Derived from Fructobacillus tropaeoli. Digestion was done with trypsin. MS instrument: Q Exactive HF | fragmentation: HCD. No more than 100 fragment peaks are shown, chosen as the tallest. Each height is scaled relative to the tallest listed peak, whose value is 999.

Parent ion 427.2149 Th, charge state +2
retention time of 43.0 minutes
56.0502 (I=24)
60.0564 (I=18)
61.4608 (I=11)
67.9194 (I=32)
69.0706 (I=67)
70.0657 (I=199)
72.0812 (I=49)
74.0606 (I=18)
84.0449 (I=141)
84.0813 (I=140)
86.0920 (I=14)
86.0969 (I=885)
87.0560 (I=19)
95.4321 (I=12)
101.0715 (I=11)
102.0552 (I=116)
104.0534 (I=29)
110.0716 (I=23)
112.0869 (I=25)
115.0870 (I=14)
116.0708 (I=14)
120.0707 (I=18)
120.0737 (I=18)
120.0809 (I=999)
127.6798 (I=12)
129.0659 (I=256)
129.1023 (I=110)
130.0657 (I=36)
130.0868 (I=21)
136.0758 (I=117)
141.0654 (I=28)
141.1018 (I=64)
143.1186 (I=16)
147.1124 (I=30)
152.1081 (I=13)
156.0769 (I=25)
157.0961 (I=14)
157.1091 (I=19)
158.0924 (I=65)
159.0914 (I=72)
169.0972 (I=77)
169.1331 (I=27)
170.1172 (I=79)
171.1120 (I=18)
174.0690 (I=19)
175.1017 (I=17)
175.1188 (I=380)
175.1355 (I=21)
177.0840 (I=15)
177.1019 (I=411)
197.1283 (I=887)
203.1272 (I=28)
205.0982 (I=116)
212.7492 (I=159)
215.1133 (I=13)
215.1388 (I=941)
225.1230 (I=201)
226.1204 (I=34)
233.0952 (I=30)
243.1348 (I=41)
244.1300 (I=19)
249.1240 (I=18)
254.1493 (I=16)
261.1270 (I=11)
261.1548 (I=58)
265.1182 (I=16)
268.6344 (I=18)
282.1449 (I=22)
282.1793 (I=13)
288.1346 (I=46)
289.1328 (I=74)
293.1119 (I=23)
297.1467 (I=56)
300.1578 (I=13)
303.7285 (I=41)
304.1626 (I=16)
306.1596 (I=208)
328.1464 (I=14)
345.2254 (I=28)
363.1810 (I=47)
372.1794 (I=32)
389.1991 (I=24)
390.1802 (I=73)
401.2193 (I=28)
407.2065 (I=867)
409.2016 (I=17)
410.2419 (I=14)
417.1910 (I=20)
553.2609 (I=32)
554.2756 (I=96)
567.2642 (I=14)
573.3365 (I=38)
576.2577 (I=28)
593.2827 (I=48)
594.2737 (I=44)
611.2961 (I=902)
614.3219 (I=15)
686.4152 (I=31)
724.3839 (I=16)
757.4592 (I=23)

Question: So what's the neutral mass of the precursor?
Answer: The expression (m/z − 1.00728) × 2 evaluates to 852.415 Da.

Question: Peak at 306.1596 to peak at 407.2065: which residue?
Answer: The gap is 101.0469, which matches threonine (T), residue mass 101.0477.

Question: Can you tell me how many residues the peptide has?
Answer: It contains 7 residues.

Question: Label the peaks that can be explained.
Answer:
175.1188: y1+ +R
306.1596: y2+ +M
407.2065: y3+ +T
554.2756: y4+ +F
611.2961: y5+ +G
724.3839: y6+ +I
243.1348: b2+ +EI
300.1578: b3+ +G
157.1091: y1-H2O+
158.0924: y1-NH3+
289.1328: y2-NH3+
389.1991: y3-H2O+
390.1802: y3-NH3+
268.6344: y4-H2O++
593.2827: y5-H2O+
594.2737: y5-NH3+
297.1467: y5-H2O++
225.1230: b2-H2O+
282.1449: b3-H2O+
102.0552: a1+
215.1388: a2+
143.1186: internal IG-CO
171.1120: internal IG
177.1019: internal GF-CO
205.0982: internal GF
233.0952: internal TM
249.1240: internal FT
74.0606: T immonium
84.0449: E-H2O immonium
86.0969: L/I immonium
104.0534: M immonium
112.0869: R-NH3 immonium
120.0809: F immonium

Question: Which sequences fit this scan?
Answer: EIGFTMR
Match confidence: 0.99
Alternative assignments: n/a

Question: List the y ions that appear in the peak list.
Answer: y1, y2, y3, y4, y5 and y6.

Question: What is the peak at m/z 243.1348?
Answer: It is b2+ at m/z 243.1348: the first 2 residues (EI), charge 1+.

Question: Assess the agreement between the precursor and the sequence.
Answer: Using the theoretical m/z of 427.2155, one obtains an error of -1.3 ppm.